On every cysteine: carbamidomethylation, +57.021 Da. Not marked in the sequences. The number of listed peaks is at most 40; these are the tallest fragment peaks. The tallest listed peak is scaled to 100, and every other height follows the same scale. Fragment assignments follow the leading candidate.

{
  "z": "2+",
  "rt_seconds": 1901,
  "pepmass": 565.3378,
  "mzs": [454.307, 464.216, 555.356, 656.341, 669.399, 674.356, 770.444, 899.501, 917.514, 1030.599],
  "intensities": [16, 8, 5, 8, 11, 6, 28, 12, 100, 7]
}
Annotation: 454.31 -> y4; 555.36 -> y5; 669.40 -> y6; 770.44 -> y7; 917.51 -> y8; 1030.60 -> y9; 899.50 -> y8-H2O; 464.22 -> internal-FTNT
Likeliest peptide: VIFTNTPIPK
Match confidence: 0.99
Modified residues: none
Elemental formula: C54H88N12O14
Mass error: +6.0 ppm
Bond coverage: 6 of 9
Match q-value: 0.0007
Neutral mass: 1128.661 Da

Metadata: Sampled organism(s): Arabidopsis thaliana. The sample: strain: Col-0; time: 2.5 weeks growth; medium: soil, 16 hour photoperiod. Digestion of the proteins employed trypsin. Mass spectrometer: Q Exactive.